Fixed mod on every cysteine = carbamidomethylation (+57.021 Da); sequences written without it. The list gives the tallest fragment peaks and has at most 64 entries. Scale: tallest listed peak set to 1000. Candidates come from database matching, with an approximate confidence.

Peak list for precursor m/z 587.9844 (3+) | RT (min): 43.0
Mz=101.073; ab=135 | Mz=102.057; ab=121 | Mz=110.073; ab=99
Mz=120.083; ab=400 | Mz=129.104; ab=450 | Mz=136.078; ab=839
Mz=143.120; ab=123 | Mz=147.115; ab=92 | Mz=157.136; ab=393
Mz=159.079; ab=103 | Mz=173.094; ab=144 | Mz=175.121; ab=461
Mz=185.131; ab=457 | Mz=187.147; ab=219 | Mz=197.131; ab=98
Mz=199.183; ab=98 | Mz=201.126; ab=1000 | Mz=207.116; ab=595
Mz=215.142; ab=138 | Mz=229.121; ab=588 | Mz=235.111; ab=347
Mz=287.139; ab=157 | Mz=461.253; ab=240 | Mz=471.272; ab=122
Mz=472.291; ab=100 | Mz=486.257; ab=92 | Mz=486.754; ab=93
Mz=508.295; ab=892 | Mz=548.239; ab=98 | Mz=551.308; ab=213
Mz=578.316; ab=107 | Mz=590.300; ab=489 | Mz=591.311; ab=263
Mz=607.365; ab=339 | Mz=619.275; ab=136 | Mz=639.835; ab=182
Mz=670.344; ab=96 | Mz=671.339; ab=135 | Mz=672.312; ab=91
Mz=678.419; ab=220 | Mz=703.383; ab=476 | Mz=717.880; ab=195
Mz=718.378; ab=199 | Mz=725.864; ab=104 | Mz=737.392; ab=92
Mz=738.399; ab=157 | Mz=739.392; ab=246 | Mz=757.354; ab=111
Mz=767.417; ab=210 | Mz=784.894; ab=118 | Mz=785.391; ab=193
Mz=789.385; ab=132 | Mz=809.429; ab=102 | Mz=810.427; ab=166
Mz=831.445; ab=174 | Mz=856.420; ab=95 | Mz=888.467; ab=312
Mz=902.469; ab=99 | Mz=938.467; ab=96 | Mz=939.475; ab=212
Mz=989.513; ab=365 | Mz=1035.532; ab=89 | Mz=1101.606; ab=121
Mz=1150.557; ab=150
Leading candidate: DLVGVKDNGGEAVGLYR (0.99)
PTMs: none | Formula: C76H124N22O26 | Monoisotopic mass: 1760.9057 Da | Matched intensity: 37% | Cleavages seen: 9 of 16 | Protein match: Phosphoenolpyruvate-protein phosphotransferase (ptsP, A0A5F0N0H4) | Position in protein: 282-298 | Protein's organism: Carnobacterium divergens | Measured neutral mass: 1760.931 Da
Peak annotations: 102.06 (immonium E), 136.08 (immonium Y), 175.12 (y1), 201.13 (a2), 229.12 (b2), 461.25 (y9++), 508.30 (y4), 607.37 (y5), 639.84 (y12++), 717.88 (y14++), 718.38 (y14++ 13C), 767.42 (y15++), 938.47 (b10-NH3), 1035.53 (y10), 1150.56 (y11)

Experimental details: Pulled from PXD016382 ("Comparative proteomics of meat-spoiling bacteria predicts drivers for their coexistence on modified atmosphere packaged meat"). Conditions of this sample: material: bacterial cells; medium: meat simulation medium; time: exponential growth phase. Protein cleavage by trypsin. Mass spectrometer Q Exactive HF-X, fragmentation HCD.